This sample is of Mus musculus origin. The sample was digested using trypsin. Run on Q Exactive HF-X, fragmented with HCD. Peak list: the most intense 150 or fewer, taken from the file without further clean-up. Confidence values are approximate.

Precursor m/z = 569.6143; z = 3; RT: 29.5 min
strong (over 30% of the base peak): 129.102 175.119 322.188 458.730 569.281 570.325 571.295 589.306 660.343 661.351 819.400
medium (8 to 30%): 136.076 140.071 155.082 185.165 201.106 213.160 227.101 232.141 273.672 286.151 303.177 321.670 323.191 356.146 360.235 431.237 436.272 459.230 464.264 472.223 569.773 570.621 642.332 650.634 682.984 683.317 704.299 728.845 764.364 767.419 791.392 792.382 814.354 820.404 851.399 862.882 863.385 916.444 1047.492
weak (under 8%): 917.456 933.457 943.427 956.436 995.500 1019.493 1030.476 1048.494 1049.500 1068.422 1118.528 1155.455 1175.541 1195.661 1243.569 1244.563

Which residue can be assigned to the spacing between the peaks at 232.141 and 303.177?
The difference is 71.036, which corresponds to alanine (A), residue mass 71.037.

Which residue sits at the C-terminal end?
Arginine, R.

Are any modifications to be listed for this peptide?
No.

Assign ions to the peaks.
571.295 is y6-H2O; 660.343 is y7; 589.306 is y6; 819.400 is b7; 175.119 is y1; 661.351 is y7 isotope; 458.730 is b8²⁺; 185.165 is a2; 232.141 is y2; 820.404 is b7 isotope; 303.177 is y3; 642.332 is y7-H2O; 431.237 is y4; 464.264 is b4; 286.151 is y3-NH3; 459.230 is b8²⁺ isotope; 1047.492 is b9; 213.160 is b2; 227.101 is internal PE; 916.444 is b8; 321.670 is y7-H2O²⁺; 356.146 is internal PEE; 1048.494 is b9 isotope; 1243.569 is y12; 1118.528 is b10; 1049.500 is b9 2nd isotope; 1019.493 is a9; 1175.541 is b11; 1244.563 is y12 isotope

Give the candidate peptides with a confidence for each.
LVNHPEEPMAGTQAGR
ID confidence: near certain